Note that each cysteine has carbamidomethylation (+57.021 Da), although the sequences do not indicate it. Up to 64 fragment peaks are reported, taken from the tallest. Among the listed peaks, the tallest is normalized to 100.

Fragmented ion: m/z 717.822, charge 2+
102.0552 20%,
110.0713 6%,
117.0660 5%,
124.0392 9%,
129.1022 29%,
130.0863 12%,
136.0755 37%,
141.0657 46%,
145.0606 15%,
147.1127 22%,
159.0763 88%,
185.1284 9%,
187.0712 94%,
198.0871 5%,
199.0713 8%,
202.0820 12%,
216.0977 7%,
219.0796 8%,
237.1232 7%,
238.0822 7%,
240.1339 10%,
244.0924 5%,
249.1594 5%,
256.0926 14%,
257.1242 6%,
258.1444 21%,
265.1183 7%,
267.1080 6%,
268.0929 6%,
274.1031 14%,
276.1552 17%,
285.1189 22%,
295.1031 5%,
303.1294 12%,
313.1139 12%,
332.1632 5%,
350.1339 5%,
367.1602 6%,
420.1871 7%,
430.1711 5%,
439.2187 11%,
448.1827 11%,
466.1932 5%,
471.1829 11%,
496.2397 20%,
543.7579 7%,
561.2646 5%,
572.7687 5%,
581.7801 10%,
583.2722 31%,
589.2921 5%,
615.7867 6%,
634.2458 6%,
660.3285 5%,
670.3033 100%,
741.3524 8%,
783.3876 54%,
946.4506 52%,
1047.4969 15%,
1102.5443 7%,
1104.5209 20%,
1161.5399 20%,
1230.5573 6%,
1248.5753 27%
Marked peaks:
* 147.1127 = y1 +K
* 276.1552 = y2 +E
* 439.2187 = y3 +Y
* 496.2397 = y4 +G
* 583.2722 = y5 +S
* 670.3033 = y6 +S
* 783.3876 = y7 +I
* 946.4506 = y8 +Y
* 1047.4969 = y9 +T
* 1104.5209 = y10 +G
* 1161.5399 = y11 +G
* 1248.5753 = y12 +S
* 187.0712 = b2 +GE
* 274.1031 = b3 +S
* 129.1022 = y1-18
* 130.0863 = y1-17
* 258.1444 = y2-18
* 543.7579 = y10-18^2+
* 1230.5573 = y12-18
* 615.7867 = y12-18^2+
* 256.0926 = b3-18
* 313.1139 = b4-18
* 471.1829 = b6-18
* 634.2458 = b7-18
* 159.0763 = a2
* 117.0660 = internal-SG-28
* 145.0606 = internal-SG
* 198.0871 = internal-GGT-18
* 202.0820 = internal-SGG
* 216.0977 = internal-GGT
* 237.1232 = internal-TY-28
* 265.1183 = internal-TY
* 303.1294 = internal-SGGT
* 350.1339 = internal-GYE
* 102.0552 = imm E
* 136.0755 = imm Y
Potential peptides:
* GESGGTYISSGYEK (prob. 0.99)
PTMs: none; Matched intensity: 77%; Backbone bonds with an ion: 12 of 13; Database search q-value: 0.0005; Source protein: UPF0229 protein Cthe_1204 (Cthe_1204, A3DEQ7); Position in protein: 308-321; Measured neutral mass: 1433.629 Da; Residues the ladder does not order: G1-E2

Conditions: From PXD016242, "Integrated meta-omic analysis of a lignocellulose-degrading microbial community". The sample: organism: SEM1b microbial consortium (Ruminiclostridium thermocellum, Coprothermobacter proteolyticus, Methanothermobacter thermautotrophicus and others); material: cells from culture; medium: spruce cellulose medium; time: 13 h. The digest was prepared with trypsin. How were the spectra acquired? On Q Exactive, using HCD.